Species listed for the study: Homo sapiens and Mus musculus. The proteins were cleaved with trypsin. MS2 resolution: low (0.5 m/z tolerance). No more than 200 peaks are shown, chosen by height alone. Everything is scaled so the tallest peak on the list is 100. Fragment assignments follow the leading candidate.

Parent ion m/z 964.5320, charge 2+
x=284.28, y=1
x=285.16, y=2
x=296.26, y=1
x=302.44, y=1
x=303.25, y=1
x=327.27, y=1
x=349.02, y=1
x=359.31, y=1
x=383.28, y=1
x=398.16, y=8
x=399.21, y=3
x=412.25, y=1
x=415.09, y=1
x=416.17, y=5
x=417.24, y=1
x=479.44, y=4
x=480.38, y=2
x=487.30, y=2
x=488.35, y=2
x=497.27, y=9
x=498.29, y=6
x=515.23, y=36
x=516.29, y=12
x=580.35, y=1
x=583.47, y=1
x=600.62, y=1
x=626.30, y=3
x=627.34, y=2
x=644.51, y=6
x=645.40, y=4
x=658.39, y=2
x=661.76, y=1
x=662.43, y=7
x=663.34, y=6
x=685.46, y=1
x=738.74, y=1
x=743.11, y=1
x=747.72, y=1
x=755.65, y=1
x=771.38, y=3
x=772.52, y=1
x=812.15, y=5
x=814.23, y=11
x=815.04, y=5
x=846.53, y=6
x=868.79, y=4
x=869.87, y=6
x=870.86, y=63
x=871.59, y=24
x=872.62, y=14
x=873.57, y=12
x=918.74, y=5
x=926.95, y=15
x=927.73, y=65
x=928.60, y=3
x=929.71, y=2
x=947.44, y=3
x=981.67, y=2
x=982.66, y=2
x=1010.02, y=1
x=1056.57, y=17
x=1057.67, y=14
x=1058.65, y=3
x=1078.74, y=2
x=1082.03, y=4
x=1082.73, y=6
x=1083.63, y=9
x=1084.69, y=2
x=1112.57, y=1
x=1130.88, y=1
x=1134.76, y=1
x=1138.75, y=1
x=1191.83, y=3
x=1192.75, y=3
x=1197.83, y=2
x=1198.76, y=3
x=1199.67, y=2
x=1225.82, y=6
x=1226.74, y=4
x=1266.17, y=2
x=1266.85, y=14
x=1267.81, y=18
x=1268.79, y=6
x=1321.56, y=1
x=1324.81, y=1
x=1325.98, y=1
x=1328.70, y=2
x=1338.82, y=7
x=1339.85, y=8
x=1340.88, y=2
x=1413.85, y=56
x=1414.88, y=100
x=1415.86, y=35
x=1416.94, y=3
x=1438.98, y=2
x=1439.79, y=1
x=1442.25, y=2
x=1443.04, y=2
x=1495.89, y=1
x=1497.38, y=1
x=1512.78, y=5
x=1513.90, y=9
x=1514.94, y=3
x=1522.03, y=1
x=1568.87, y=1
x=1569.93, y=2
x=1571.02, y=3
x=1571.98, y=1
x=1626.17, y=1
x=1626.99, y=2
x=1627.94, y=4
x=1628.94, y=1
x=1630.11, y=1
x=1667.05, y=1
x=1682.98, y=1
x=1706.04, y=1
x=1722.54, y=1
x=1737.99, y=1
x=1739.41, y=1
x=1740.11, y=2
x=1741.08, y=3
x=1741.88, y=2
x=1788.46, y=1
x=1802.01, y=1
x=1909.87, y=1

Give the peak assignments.
ion	m/z
b4-H2O	398.16
b4	416.17
b4 isotope	417.24
b5-H2O	497.27
b5	515.23
b5 isotope	516.29
b6-H2O	644.51
b6	662.43
y8	846.53
y10	1056.57
y10 isotope	1057.67
b10	1082.73
y12	1266.85
y13	1413.85
y14	1512.78
b15	1626.99
b16	1740.11

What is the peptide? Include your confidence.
{"NSTIVFPLPIDMLQGIIG": "99%"}

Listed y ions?
y8, y10, y12, y13 and y14.